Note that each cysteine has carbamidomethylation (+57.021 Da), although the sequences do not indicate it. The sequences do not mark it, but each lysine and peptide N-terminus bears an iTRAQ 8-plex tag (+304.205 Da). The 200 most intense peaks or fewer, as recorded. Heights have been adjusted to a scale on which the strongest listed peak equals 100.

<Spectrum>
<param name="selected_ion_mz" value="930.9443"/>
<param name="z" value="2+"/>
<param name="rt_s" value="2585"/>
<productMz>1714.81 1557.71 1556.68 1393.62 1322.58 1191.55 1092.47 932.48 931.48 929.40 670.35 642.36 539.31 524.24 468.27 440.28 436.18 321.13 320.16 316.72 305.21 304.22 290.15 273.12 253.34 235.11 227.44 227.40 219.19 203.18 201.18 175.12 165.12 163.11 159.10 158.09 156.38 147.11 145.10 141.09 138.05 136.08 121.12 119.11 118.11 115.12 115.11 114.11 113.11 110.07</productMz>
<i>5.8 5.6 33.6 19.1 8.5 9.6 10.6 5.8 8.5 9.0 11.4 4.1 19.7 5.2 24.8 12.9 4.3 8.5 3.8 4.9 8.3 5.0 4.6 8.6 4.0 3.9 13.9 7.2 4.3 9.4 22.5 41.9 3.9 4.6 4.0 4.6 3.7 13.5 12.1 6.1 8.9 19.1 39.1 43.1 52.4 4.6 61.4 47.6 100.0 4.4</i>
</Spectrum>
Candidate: YAMVYGYNAAYDR
ID confidence: 0.99
Could also be: -
Precursor mass error: -4.2 ppm | Explained intensity: 72% | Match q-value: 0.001 | Protein's organism: Capra hircus | Order not fixed by the main ion series: Y5-A9, A10-Y11
Peaks accounted for: [(113.11, "reporter ion"), (115.11, "reporter ion"), (118.11, "reporter ion"), (114.11, "reporter ion"), (119.11, "reporter ion"), (175.12, "y1"), (121.12, "reporter ion"), (468.27, "b1"), (539.31, "b2"), (136.08, "imm. Y"), (1393.62, "y12"), (440.28, "a1"), (670.35, "b3"), (1092.47, "y9"), (1191.55, "y10"), (273.12, "y2-NH3"), (1322.58, "y11"), (524.24, "y4"), (115.12, "reporter ion"), (290.15, "y2"), (158.09, "y1-NH3"), (436.18, "y3-NH3"), (642.36, "a3"), (235.11, "internal AY"), (320.16, "internal VYG")]

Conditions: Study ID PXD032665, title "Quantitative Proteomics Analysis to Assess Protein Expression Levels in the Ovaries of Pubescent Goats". The sample was prepared from Capra hircus. Sample conditions: strain: Anhui white goat; material: ovary; itraq mix: prepubertal and pubertal ovaries. Peptides were generated by digestion with trypsin. The instrument used was Q Exactive HF.